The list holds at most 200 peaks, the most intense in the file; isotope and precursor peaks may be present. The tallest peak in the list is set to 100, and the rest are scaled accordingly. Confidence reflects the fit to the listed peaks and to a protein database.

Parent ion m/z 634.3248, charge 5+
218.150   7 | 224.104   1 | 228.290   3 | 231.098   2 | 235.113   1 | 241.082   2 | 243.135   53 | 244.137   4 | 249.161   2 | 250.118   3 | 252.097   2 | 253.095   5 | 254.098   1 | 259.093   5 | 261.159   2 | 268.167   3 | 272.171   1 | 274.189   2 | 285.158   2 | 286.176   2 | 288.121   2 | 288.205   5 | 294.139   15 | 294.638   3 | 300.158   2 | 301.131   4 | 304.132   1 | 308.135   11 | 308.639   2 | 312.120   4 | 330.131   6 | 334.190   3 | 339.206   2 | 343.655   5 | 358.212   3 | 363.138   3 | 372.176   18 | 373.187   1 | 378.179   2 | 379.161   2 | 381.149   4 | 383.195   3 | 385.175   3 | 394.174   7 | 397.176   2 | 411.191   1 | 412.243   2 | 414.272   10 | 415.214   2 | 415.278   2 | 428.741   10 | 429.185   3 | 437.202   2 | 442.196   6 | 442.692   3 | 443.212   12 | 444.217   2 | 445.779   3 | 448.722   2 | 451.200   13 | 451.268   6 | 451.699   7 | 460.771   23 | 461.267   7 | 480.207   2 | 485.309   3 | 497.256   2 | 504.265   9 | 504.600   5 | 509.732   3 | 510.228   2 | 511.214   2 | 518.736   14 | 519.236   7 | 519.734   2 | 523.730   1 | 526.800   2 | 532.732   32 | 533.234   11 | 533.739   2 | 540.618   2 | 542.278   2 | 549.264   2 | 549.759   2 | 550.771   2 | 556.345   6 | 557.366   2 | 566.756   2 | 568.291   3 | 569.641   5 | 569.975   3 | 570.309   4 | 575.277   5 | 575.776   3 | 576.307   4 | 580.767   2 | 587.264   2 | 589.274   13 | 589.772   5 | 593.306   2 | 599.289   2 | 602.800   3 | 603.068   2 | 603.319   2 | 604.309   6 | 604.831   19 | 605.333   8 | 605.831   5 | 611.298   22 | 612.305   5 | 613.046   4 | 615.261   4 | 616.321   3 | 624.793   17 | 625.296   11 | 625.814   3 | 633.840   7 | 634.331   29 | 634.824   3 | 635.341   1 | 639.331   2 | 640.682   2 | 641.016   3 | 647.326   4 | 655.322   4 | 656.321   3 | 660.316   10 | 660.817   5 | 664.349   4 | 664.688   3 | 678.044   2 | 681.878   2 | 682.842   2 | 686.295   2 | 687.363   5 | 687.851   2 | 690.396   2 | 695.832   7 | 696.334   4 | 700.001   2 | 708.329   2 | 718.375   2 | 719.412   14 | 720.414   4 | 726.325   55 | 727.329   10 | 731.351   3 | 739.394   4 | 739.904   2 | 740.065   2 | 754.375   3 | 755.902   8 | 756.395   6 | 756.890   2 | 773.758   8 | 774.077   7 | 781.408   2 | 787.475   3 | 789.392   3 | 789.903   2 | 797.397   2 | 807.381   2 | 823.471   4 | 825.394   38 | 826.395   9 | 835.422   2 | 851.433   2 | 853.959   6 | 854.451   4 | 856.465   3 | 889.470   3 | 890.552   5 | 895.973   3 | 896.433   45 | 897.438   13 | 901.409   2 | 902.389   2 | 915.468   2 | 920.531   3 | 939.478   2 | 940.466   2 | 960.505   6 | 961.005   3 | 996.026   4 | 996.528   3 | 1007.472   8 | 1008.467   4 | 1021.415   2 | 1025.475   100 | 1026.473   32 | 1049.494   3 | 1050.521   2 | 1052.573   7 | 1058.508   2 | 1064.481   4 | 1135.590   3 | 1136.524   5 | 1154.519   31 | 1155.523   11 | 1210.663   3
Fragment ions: 218.150 y2 +AK | 414.272 y4 +PV | 485.309 y5 +A | 556.345 y6 +A | 719.412 y7 +Y | 856.465 y8 +H | 428.741 y8^2 | 1052.573 y10 +PV | 526.800 y10^2 | 570.309 y11^2 +S | 1210.663 y12 +A | 687.363 y13^2 +Y | 755.902 y14^2 +H | 504.265 y14^3 | 853.959 y16^2 +PV | 569.641 y16^3 | 889.470 y17^2 +A | 960.505 y19^2 +AA | 640.682 y19^3 | 996.026 y20^2 +A | 664.349 y20^3 | 756.395 y22^3 +YI | 253.095 b2 +HD | 381.149 b3 +Q | 615.261 b5 +PH | 308.135 b5^2 | 686.295 b6 +A | 343.655 b6^2 | 394.174 b7^2 +T | 901.409 b8 +N | 451.200 b8^2 | 301.131 b8^3 | 532.732 b9^2 +Y | 589.274 b10^2 +I | 624.793 b11^2 +A | 660.316 b12^2 +A | 695.832 b13^2 +A | 731.351 b14^2 +A | 1058.508 b20^2 | 363.138 b3-H2O | 385.175 b7-H2O^2 | 442.196 b8-H2O^2 | 442.692 b8-NH3^2 | 523.730 b9-H2O^2 | 580.767 b10-NH3^2 | 1049.494 b20-H2O^2 | 268.167 internal APV | 285.158 internal AAAA | 334.190 internal PVH | 379.161 internal TNY | 568.291 internal PVHYA | 655.322 internal PVHYAS | 254.098 b2 isotope | 308.639 b5^2 isotope | 415.278 y4 isotope | 451.699 b8^2 isotope | 504.600 y14^3 isotope | 533.234 b9^2 isotope | 533.739 b9^2 2nd isotope | 569.975 y16^3 isotope | 589.772 b10^2 isotope | 625.296 b11^2 isotope | 641.016 y19^3 isotope | 656.321 internal PVHYAS isotope | 660.817 b12^2 isotope | 664.688 y20^3 isotope | 696.334 b13^2 isotope | 720.414 y7 isotope | 961.005 y19^2 isotope | 996.528 y20^2 isotope
Top hit: HDQPHATNYIAAAAPVHYASPVHYAAPVAK [99%]
Molecular formula: C145H211N41O40
Calculated monoisotopic mass: 3166.5737 Da
Precursor error: +4.4 ppm
Matched intensity: 31%
Cleavages seen: 23 of 29
Order not shown by the fragments: H1-D2, P4-H5, P15-V16, P21-V22, P27-V28, A29-K30

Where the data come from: Species: Bombyx mori. Digest: trypsin. The instrument in this experiment was Orbitrap Exploris 480; ions were fragmented by HCD.